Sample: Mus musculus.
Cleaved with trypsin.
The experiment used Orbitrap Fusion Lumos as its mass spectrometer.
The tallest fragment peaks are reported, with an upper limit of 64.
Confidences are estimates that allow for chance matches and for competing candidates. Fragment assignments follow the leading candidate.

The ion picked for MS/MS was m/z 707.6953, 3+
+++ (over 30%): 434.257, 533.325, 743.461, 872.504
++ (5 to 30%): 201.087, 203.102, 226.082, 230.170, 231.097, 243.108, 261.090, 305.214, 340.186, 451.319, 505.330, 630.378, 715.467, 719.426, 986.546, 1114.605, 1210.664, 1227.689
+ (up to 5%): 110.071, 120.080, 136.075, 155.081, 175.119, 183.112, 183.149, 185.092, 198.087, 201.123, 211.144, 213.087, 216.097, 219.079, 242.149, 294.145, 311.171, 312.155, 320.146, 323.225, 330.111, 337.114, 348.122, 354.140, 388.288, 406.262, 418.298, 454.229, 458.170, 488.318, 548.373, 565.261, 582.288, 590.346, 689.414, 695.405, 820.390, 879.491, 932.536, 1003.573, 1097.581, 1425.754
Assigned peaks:
- 320.15: y3 +TEA
- 434.26: b1 +[TMTpro]-E
- 533.33: b2 +V
- 630.38: b3 +P
- 743.46: b4 +L
- 872.50: b5 +E
- 986.55: b6 +N
- 1114.61: b7 +Q
- 1227.69: b8 +L
- 201.09: y2-H2O
- 1097.58: b7-NH3
- 1210.66: b8-NH3
- 1425.75: b10-NH3
- 406.26: a1
- 505.33: a2
- 715.47: a4
- 183.11: VT-H2O internal
- 183.15: PL-CO internal
- 198.09: QS-H2O internal
- 201.12: VT internal
- 203.10: TE-CO internal
- 211.14: PL internal
- 213.09: TE-H2O internal
- 216.10: QS internal
- 219.08: SM internal
- 231.10: TE internal
- 242.15: QL internal
- 243.11: NQ internal
- 261.09: ME internal
- 330.11: SME-H2O internal
- 340.19: PLE internal
- 348.12: SME internal
- 454.23: PLEN internal
- 582.29: PLENQ internal
- 305.21: intact tag
Best candidate: [TMTpro]-EVPLENQLQSMEVTEA - confident, 99%
Mods: a TMTpro tag on the N-terminus; Formula: C84[13C]7H150N20[15N]2O33S; Share of listed intensity explained: 79%; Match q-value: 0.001; Organism: Mus musculus; Neutral mass: 2120.064 Da; Order not fixed by the main ion series: Q9-V13, T14-A16